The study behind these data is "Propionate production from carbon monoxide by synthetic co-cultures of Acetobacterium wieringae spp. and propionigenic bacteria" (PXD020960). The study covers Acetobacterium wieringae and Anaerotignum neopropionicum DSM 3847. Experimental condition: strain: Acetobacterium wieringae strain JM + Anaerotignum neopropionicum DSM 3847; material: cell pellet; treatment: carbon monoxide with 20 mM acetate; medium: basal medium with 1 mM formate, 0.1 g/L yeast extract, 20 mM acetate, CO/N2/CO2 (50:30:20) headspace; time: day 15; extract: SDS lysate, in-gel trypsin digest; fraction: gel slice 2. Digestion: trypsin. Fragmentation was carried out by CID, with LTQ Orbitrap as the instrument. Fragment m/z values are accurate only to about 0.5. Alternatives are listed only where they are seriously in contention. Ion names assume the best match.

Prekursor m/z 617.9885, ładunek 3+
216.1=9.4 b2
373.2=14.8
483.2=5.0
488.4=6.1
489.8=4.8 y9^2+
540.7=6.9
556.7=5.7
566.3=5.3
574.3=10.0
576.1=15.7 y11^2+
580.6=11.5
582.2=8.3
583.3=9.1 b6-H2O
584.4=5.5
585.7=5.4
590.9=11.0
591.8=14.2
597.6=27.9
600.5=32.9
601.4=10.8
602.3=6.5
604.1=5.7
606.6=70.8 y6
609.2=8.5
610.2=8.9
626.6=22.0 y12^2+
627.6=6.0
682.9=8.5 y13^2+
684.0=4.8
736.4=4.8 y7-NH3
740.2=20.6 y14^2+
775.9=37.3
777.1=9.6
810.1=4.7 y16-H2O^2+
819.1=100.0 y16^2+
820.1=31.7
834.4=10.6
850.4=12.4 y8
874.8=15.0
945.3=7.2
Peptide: NTSANITATKPM[Oxidation]TASTVK 99%
Formula: C76H134N22O29S
Calculated monoisotopic mass: 1850.9408 Da
Share of listed intensity explained: 46%
Bonds covered: 8 of 17
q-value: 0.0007
Species: Acetobacterium wieringae
Order not fixed by the main ion series: N1-T2, S3-A4, A8-T9, P11-M12, T13-K18